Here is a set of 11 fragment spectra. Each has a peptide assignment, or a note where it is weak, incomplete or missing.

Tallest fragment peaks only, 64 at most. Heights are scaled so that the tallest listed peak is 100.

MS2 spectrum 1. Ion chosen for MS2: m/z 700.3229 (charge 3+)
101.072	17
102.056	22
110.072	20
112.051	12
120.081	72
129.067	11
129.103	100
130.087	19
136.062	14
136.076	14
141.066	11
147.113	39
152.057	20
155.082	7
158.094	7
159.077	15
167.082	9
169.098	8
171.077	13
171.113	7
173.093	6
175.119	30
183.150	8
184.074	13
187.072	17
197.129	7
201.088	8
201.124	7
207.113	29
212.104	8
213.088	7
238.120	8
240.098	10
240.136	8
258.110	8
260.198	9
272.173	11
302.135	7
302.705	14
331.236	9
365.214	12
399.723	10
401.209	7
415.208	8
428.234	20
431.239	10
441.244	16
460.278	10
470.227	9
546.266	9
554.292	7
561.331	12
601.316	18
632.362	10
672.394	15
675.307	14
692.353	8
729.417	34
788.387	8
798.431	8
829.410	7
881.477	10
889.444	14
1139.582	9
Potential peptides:
1) GEKKEEGAEGSTS[Phospho]PATEALK (0.90)
Ion assignments: {"147.113": "y1", "260.198": "y2", "331.236": "y3", "460.278": "y4", "561.331": "y5", "632.362": "y6", "729.417": "y7", "365.214": "y7(2+)", "187.072": "b2", "829.410": "b8", "415.208": "b8(2+)", "129.103": "y1-18", "130.087": "y1-17", "798.431": "y8-98", "399.723": "y8-98(2+)", "554.292": "b5-18", "159.077": "a2", "240.098": "int. EGA-18", "258.110": "int. EGA", "302.135": "int. ATE", "470.227": "int. PATEA", "102.056": "Imm-E"}

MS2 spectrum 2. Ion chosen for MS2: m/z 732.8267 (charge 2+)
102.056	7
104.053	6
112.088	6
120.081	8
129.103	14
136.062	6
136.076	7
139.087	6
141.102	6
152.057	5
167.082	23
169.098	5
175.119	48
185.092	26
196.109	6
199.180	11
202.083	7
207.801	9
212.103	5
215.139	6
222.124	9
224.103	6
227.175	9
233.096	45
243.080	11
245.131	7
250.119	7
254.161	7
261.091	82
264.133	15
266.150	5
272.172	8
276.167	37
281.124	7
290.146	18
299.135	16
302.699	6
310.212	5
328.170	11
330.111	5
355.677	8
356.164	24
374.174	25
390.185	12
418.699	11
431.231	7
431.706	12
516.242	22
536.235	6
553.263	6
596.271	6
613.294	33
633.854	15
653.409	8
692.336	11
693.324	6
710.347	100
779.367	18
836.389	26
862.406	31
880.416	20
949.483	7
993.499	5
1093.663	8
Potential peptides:
1) EMLLTS[Phospho]PPPEDR (0.98)
Ion assignments: {"175.119": "y1", "290.146": "y2", "516.242": "y4", "613.294": "y5", "710.347": "y6", "355.677": "y6(2+)", "261.091": "b2", "374.174": "b3", "596.271": "y5-17", "692.336": "y6-18", "693.324": "y6-17", "779.367": "y7-98", "390.185": "y7-98(2+)", "880.416": "y8-98", "993.499": "y9-98", "243.080": "b2-18", "356.164": "b3-18", "102.056": "a1", "233.096": "a2", "199.180": "int. LL-28", "215.139": "int. LT", "227.175": "int. LL", "245.131": "int. ML", "536.235": "int. PPPED", "104.053": "Imm-M", "112.088": "Imm-R-17"}

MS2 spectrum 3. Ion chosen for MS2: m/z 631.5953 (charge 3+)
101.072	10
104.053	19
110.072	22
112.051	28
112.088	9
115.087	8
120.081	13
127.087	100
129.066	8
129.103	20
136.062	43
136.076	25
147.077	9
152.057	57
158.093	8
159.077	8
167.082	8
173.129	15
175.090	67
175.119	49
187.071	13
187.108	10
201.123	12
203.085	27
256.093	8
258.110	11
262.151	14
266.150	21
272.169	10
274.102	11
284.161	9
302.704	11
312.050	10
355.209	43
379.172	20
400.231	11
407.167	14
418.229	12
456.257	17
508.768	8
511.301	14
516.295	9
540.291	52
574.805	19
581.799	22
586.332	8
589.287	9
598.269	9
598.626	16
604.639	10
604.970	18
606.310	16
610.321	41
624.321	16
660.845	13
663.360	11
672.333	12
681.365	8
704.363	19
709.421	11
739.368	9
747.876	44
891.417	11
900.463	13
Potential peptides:
1) AMSSTAS[Phospho]PFGS[Phospho]PRPSPR (0.45)
2) AMS[Phospho]STASPFGS[Phospho]PRPSPR (0.20)
3) AMSS[Phospho]TASPFGS[Phospho]PRPSPR (0.15)
4) AMSST[Phospho]ASPFGS[Phospho]PRPSPR (0.10)
The doubt is over which residue is modified.
Ion assignments (top candidate): {"175.119": "y1", "272.169": "y2", "456.257": "y4", "355.209": "y6(2+)", "203.085": "b2", "158.093": "y1-17", "418.229": "y8-98(2+)", "540.291": "y10-98(2+)", "175.090": "a2", "104.053": "Imm-M", "112.088": "Imm-R-17", "120.081": "Imm-F"}

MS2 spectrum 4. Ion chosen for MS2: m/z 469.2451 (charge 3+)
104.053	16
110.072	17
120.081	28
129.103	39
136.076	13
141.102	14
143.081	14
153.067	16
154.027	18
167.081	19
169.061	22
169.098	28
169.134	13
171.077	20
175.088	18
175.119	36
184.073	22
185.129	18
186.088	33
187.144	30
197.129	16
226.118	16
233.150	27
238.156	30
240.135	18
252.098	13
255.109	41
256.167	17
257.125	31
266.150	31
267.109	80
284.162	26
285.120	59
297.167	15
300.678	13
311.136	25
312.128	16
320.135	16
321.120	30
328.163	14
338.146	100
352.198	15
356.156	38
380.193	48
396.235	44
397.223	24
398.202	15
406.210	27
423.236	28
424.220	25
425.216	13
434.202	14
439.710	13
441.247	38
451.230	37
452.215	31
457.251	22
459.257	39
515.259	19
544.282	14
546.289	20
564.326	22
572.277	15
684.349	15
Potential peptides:
1) RVAS[Phospho]PAVVSPGTGK (0.90)
Ion assignments: {"459.257": "y5", "546.289": "y6", "129.103": "y1-18", "441.247": "y5-18", "120.081": "b2-17(2+)", "396.235": "b4-98", "564.326": "b6-98"}

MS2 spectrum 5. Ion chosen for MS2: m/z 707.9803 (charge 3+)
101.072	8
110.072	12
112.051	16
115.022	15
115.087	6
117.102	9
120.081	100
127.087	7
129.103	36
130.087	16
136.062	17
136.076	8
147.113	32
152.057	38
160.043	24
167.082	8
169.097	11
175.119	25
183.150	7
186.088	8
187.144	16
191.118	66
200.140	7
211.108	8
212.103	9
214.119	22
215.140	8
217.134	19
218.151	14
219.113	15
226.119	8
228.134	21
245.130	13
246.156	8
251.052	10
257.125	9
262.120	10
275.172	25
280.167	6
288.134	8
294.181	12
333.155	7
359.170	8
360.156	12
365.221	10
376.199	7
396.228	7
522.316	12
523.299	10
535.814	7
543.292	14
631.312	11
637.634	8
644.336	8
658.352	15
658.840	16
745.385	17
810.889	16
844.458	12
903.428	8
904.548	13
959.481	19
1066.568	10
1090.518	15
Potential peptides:
1) AFGGAPFDGSDRSQTS[Phospho]SVGAK (0.30)
2) AFGGAPFDGSDRSQT[Phospho]SSVGAK (0.20)
3) AFGGAPFDGSDRSQTSS[Phospho]VGAK (0.15)
4) AFGGAPFDGSDRS[Phospho]QTSSVGAK (0.10)
5) another sequence or form (0.25)
The doubt is over which residue is modified.
Ion assignments (top candidate): {"147.113": "y1", "218.151": "y2", "275.172": "y3", "219.113": "b2", "333.155": "b4", "129.103": "y1-18", "130.087": "y1-17", "200.140": "y2-18", "631.312": "y13-98(2+)", "810.889": "y16-98(2+)", "903.428": "y19-98(2+)", "191.118": "a2", "186.088": "int. GGA", "226.119": "int. GAP", "228.134": "int. VGA", "262.120": "int. FGG", "359.170": "int. SDR", "360.156": "int. PFD", "101.072": "Imm-Q", "120.081": "Imm-F"}

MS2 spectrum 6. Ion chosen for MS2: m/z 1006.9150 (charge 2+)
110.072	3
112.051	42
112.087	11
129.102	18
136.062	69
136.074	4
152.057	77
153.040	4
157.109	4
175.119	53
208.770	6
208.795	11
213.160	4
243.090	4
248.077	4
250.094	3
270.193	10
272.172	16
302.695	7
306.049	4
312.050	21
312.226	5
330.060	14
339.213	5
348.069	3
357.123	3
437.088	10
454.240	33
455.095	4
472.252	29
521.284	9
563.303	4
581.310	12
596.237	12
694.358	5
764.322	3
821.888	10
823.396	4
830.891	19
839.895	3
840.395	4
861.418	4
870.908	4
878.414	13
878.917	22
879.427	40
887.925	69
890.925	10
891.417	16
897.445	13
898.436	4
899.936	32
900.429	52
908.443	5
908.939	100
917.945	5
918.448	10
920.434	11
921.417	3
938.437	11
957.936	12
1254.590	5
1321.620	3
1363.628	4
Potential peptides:
1) RLS[Phospho]DGSIADNQDYS[Phospho]RR (0.80)
2) RLSDGS[Phospho]IADNQDYS[Phospho]RR (0.05)
The doubt is over which residue is modified.
Ion assignments (top candidate): {"175.119": "y1", "270.193": "b2", "157.109": "y1-18", "563.303": "y4-98", "920.434": "y7-98", "1363.628": "y12-98", "339.213": "b3-98", "454.240": "b4-98", "897.445": "b9-98", "1254.590": "b12-98", "957.936": "p-98(2+)", "112.087": "Imm-R-17", "136.074": "Imm-Y"}

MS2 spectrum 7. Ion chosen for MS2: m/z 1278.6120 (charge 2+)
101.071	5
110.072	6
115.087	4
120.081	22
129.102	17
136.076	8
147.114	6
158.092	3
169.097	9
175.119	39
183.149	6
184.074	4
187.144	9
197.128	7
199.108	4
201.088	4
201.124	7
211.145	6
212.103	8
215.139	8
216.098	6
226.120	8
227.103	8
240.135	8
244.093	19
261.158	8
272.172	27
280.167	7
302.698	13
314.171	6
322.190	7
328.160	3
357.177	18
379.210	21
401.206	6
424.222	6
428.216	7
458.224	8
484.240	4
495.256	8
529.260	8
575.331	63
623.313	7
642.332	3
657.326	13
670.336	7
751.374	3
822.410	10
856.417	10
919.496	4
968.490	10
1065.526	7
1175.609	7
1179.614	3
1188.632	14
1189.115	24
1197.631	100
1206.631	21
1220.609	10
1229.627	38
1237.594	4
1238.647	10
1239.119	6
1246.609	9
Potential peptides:
1) NELAELTSPTLTRPGSM[Oxidation]S[Phospho]PVGFR (0.75)
2) NELAELTSPTLTRPGS[Phospho]M[Oxidation]SPVGFR (0.05)
3) another sequence or form (0.20)
The doubt is over which residue is modified.
Ion assignments (top candidate): {"175.119": "y1", "322.190": "y2", "379.210": "y3", "575.331": "y5", "244.093": "b2", "357.177": "b3", "428.216": "b4", "670.336": "b6", "158.092": "y1-17", "216.098": "a2", "1229.627": "p-98(2+)", "1246.609": "p-64(2+)", "314.171": "int. ELA", "120.081": "Imm-F"}

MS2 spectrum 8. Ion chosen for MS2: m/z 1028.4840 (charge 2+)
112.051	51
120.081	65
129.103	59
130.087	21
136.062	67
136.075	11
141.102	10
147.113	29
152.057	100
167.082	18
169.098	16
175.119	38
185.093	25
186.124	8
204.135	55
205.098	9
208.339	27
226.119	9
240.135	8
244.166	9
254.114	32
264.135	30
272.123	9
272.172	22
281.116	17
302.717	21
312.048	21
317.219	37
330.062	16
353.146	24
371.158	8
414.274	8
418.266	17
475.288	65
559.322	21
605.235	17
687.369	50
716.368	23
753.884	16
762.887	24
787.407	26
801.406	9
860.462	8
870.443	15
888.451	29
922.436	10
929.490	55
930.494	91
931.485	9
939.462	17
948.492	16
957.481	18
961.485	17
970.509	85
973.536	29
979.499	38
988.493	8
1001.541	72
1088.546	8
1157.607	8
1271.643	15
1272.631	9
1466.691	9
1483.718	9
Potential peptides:
1) RNTASSVATLSS[Phospho]NPDGTLGK (0.85)
2) RNTASSVAT[Phospho]LSSNPDGTLGK (0.10)
3) RNTASSVATLS[Phospho]SNPDGTLGK (0.05)
The doubt is over which residue is modified.
Ion assignments (top candidate): {"147.113": "y1", "204.135": "y2", "317.219": "y3", "418.266": "y4", "475.288": "y5", "687.369": "y7", "801.406": "y8", "716.368": "b7", "787.407": "b8", "888.451": "b9", "1001.541": "b10", "129.103": "y1-18", "130.087": "y1-17", "186.124": "y2-18", "870.443": "b9-18", "1271.643": "b13-98", "1483.718": "b15-98", "860.462": "a9", "979.499": "p-98(2+)", "371.158": "int. PDGT"}

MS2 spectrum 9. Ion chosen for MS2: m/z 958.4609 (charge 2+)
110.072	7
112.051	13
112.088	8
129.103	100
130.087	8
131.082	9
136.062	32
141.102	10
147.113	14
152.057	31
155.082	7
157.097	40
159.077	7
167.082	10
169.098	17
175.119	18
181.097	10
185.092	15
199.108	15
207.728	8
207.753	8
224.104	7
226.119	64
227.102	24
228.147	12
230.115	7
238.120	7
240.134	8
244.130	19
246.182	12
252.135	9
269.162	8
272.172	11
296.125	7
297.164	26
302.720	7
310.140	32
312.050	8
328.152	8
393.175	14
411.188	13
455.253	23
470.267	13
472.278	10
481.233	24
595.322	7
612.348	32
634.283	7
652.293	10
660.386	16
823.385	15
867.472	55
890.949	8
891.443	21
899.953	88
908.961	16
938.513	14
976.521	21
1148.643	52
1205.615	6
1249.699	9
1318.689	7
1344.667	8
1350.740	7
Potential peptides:
1) AST[Phospho]PETTPLAPASPPATAR (0.85)
2) another sequence or form (0.15)
Ion assignments: {"175.119": "y1", "612.348": "y6", "867.472": "y9", "938.513": "y10", "1148.643": "y12", "1249.699": "y13", "1350.740": "y14", "159.077": "b2", "228.147": "y2-18", "595.322": "y6-17", "131.082": "a2", "112.088": "Imm-R-17"}

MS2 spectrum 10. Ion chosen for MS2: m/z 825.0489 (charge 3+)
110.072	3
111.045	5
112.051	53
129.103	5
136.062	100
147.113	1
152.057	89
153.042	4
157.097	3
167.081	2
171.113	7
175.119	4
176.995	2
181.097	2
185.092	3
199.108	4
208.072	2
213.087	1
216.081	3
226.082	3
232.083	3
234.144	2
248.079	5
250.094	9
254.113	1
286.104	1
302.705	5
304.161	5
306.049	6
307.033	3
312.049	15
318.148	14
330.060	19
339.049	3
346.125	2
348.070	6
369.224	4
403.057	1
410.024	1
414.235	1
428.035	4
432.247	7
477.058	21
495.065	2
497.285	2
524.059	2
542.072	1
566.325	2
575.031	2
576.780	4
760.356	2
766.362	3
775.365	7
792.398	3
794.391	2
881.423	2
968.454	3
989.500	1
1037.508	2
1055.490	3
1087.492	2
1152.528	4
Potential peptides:
1) LITHTSTSTT[Phospho]PTPSSSSSSTPTSK (0.40)
2) LITHTSTSTTPT[Phospho]PSSSSSSTPTSK (0.25)
3) LITHTSTST[Phospho]TPTPSSSSSSTPTSK (0.05)
4) LITHTS[Phospho]TSTTPTPSSSSSSTPTSK (0.05)
5) another sequence or form (0.25)
The doubt is over which residue is modified.
Ion assignments (top candidate): {"147.113": "y1", "234.144": "y2", "432.247": "y4", "794.391": "y8", "881.423": "y9", "968.454": "y10", "1055.490": "y11", "1152.528": "y12", "576.780": "y12(2+)", "566.325": "b5", "129.103": "y1-18", "414.235": "y4-18", "792.398": "p-98(3+)", "110.072": "Imm-H"}

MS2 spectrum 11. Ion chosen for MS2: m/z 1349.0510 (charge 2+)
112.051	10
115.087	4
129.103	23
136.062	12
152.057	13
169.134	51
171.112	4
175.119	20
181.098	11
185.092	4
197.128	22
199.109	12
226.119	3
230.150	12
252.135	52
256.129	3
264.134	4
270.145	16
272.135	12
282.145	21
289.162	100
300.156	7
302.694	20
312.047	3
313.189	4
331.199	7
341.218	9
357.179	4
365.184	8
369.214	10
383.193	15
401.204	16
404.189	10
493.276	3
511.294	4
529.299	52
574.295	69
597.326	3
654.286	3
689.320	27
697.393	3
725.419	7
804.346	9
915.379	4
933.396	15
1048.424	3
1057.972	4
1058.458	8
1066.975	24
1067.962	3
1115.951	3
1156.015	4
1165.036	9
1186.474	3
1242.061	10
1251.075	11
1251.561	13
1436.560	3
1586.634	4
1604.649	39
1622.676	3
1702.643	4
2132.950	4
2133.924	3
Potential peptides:
1) ATPVPTTTKPASY[Phospho]S[Phospho]SDEDDGIDNR (0.10)
2) ATPVPTTT[Phospho]KPASYS[Phospho]SDEDDGIDNR (0.10)
3) ATPVPTTT[Phospho]KPAS[Phospho]YSSDEDDGIDNR (0.10)
4) ATPVPTTTKPAS[Phospho]Y[Phospho]SSDEDDGIDNR (0.10)
5) another sequence or form (0.60)
The doubt is over which residue is modified.
Ion assignments (top candidate): {"175.119": "y1", "289.162": "y2", "404.189": "y3", "574.295": "y5", "689.320": "y6", "804.346": "y7", "933.396": "y8", "1048.424": "y9", "270.145": "b3", "369.214": "b4", "272.135": "y2-17", "915.379": "y8-18", "1115.951": "y20-98(2+)", "252.135": "b3-18", "341.218": "a4", "169.134": "int. PV-28", "171.112": "int. GI", "181.098": "int. TP-18", "197.128": "int. PV", "199.109": "int. TP", "230.150": "int. TK", "256.129": "int. PAS", "282.145": "int. PTT-18", "300.156": "int. PTT", "313.189": "int. TTK-18", "331.199": "int. TTK", "401.204": "int. PTTT", "529.299": "int. PTTTK", "597.326": "int. PVPTTT"}

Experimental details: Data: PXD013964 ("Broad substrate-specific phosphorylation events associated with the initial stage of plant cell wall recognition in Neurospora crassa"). organism=Neurospora crassa. Cleaved with trypsin. These spectra were measured on Q Exactive.